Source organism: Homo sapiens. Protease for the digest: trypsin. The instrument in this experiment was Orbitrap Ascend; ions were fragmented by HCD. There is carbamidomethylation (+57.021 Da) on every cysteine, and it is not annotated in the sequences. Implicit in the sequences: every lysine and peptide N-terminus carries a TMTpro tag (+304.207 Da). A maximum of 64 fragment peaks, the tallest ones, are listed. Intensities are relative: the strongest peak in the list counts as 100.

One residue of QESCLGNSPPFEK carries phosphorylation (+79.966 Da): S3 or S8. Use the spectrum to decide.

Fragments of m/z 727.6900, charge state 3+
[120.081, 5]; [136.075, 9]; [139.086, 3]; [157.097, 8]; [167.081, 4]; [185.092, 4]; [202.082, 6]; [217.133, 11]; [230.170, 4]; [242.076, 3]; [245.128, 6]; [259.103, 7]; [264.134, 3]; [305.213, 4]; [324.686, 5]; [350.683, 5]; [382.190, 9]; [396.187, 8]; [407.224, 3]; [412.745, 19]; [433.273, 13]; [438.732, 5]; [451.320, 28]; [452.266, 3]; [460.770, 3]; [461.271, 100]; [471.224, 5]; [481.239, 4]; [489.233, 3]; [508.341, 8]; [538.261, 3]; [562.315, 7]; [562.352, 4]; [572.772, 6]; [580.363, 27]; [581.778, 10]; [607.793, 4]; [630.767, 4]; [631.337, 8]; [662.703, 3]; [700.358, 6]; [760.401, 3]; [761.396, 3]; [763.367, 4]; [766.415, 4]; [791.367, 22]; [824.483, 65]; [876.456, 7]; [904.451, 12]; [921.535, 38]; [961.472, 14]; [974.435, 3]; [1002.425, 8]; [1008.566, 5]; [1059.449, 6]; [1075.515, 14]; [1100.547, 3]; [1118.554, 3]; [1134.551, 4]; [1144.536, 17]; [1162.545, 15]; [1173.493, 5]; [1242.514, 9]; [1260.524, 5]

Ion(s) b5 at 1002.425, b6 at 1059.449 and b7 at 1173.493: match for S3, no match for S8. Modified at S3: QES[+79.9663]CLGNSPPFEK.

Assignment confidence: 99%
Labelled peaks:
y1: 451.320
y2: 580.363
y4: 824.483
y4++: 412.745
y5: 921.535
y5++: 461.271
y6: 1008.566
b1: 433.273
b2: 562.315
b5: 1002.425
b6: 1059.449
b7: 1173.493
b8: 1260.524
y2-H2O: 562.352
y5-H2O++: 452.266
b3-H3PO4: 631.337
b4-H3PO4: 791.367
b5-H3PO4: 904.451
b6-H3PO4: 961.472
b7-H3PO4: 1075.515
b8-H3PO4: 1162.545
b8-H2O: 1242.514
a5: 974.435
int SP-CO: 157.097
int SP-H2O: 167.081
int SP: 185.092
int NS: 202.082
int PF-CO: 217.133
int PF: 245.128
int GNS: 259.103
int NSPP: 396.187
int PPFE: 471.224
immonium F: 120.081
intact tag: 305.213